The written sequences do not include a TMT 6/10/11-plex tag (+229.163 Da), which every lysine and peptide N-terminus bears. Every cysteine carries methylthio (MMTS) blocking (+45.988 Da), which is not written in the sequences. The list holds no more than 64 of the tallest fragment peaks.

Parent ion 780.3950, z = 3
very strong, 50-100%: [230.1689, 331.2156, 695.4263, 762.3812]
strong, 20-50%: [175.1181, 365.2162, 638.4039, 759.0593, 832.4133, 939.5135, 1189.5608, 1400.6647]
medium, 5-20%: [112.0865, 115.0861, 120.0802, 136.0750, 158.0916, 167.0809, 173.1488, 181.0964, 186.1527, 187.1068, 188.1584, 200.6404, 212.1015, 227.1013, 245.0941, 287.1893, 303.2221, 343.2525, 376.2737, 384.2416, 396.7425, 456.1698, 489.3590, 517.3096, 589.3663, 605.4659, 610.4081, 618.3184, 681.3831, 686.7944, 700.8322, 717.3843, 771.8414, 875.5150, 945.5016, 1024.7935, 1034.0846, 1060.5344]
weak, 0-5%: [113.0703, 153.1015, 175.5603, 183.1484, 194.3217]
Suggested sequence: TPPLGPM[Oxidation]PNEDIDVSNLER, 99%
Formula: C97[13C]4H164N25[15N]O35S
Mass error: -2.0 ppm
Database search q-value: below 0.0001
Residues whose order the peaks leave open: P2-L4, P6-M7, P8-N9, S15-E18
Fragment annotation: 112.0865 -> imm(R-17), 158.0916 -> y1-17, 175.1181 -> y1, 187.1068 -> internal VS, 212.1015 -> internal PN, 230.1689 -> tag ion, 245.0941 -> internal PM[Oxidation], 303.2221 -> a1, 331.2156 -> b1, 365.2162 -> internal PPLG, 456.1698 -> internal PNED, 610.4081 -> a4, 618.3184 -> y5, 638.4039 -> b4, 695.4263 -> b5, 700.8322 -> y12^2, 717.3843 -> y6, 759.0593 -> p-64^3, 832.4133 -> y7, 875.5150 -> b7-64, 939.5135 -> b7, 945.5016 -> y8, 1060.5344 -> y9, 1189.5608 -> y10, 1400.6647 -> y12

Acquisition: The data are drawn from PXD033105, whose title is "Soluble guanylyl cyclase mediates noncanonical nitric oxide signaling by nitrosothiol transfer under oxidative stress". Organisms in this study: Mus musculus and Rattus norvegicus. Protease used: trypsin. Measurements were performed with Q Exactive HF as the instrument.